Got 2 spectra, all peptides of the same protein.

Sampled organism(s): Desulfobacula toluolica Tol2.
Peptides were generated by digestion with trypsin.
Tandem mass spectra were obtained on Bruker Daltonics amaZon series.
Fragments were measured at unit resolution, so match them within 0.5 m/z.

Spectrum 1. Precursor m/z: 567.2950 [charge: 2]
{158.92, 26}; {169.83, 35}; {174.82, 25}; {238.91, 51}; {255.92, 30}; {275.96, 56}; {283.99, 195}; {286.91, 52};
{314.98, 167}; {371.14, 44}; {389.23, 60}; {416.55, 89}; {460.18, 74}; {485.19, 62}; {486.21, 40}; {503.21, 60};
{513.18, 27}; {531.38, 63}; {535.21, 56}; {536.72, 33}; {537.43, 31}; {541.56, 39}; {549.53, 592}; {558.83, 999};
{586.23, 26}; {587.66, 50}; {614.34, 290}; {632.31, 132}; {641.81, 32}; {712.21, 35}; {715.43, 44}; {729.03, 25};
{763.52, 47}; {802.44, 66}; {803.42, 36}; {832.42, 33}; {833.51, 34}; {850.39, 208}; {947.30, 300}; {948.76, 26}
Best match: WPSMTAAITR (confident)
Interpreted peaks:
m/z 275.96: y(2)
m/z 283.99: b(2)
m/z 389.23: y(3)
m/z 416.55: y(8)-H2O(2+)
m/z 460.18: y(4)
m/z 513.18: y(5)-H2O
m/z 531.38: y(5)
m/z 614.34: y(6)-H2O
m/z 632.31: y(6)
m/z 763.52: y(7)
m/z 832.42: y(8)-H2O
m/z 833.51: y(8)-NH3
m/z 850.39: y(8)
m/z 947.30: y(9)

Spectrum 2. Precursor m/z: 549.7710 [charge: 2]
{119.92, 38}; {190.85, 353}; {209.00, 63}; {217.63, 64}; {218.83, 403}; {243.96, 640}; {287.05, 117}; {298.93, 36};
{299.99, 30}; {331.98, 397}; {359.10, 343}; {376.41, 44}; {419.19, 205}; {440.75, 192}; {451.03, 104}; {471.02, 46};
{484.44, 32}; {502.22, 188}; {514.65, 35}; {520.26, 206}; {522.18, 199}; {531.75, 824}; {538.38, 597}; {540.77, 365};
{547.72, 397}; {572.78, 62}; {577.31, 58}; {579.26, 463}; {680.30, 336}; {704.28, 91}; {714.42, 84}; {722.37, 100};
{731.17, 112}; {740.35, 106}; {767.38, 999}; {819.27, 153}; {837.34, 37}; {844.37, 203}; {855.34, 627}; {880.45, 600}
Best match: AFISTGYDPK (confident)
Interpreted peaks:
m/z 119.92: F immonium
m/z 243.96: y(2)
m/z 359.10: y(3)
m/z 419.19: b(4)
m/z 440.75: y(8)(2+)
m/z 502.22: b(5)-H2O
m/z 520.26: b(5)
m/z 522.18: y(4)
m/z 540.77: precursor-H2O(2+)
m/z 577.31: b(6)
m/z 579.26: y(5)
m/z 680.30: y(6)
m/z 722.37: b(7)-H2O
m/z 740.35: b(7)
m/z 767.38: y(7)
m/z 837.34: b(8)-H2O
m/z 855.34: b(8)
m/z 880.45: y(8)

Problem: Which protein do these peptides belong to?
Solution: DsrB: sulfite reductase, dissimilatory-type, beta subunit (dsrB, K0NCW7).

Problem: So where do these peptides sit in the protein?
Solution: AFISTGYDPK (2-11), WPSMTAAITR (314-323).

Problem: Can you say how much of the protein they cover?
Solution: Together they cover 20 out of 382 residues (5%).